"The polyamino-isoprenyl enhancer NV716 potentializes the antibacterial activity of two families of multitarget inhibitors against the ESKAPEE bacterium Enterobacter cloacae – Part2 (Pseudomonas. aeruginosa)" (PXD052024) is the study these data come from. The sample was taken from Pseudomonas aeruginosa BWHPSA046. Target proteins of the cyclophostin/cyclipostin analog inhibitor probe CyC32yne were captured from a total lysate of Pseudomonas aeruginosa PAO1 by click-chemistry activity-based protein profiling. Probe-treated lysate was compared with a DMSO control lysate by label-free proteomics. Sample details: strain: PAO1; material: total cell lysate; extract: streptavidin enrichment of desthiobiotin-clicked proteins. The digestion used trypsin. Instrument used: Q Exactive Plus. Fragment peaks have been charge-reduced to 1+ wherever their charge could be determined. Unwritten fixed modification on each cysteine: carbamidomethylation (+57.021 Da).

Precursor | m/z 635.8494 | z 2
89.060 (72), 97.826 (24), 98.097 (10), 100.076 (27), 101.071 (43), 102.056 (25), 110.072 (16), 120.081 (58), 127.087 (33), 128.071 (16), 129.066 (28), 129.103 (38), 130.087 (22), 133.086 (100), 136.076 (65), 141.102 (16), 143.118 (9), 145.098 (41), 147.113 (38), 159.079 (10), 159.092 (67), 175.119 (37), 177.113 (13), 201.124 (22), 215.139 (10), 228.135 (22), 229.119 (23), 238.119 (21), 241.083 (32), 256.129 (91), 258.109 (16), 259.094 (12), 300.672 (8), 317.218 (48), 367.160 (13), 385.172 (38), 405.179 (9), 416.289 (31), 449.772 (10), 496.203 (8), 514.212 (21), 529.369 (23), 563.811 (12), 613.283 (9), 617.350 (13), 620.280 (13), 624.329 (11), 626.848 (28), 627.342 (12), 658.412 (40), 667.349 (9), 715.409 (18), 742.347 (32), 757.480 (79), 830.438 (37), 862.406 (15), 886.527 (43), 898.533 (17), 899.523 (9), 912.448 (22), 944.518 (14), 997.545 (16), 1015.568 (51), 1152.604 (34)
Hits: {"(+27.99)-VQEEVEIVGIK": "highly likely, 85%"}
Modifications: formylation on the N-terminus
Calculated mass: 1269.6816 Da
Error: +2.1 ppm
Share of listed intensity explained: 45%
Bonds covered: 9 of 10
Source protein: Elongation factor Tu (tufA, P09591)
Measured neutral mass: 1269.684 Da
Order not fixed by the main ion series: G9-I10
Peak annotations: 147.113 y1 +K | 317.218 y3 +GI | 416.289 y4 +V | 529.369 y5 +I | 658.412 y6 +E | 757.480 y7 +V | 886.527 y8 +E | 1015.568 y9 +E | 128.071 b1 +(+27.99)-V | 256.129 b2 +Q | 385.172 b3 +E | 514.212 b4 +E | 613.283 b5 +V | 129.103 y1-H2O | 130.087 y1-NH3 | 997.545 y9-H2O | 563.811 y10-NH3++ | 238.119 b2-H2O | 367.160 b3-H2O | 496.203 b4-H2O | 100.076 a1 | 228.135 a2 | 626.848 prec-H2O++ | 627.342 prec-NH3++ | 101.071 imm. Q | 102.056 imm. E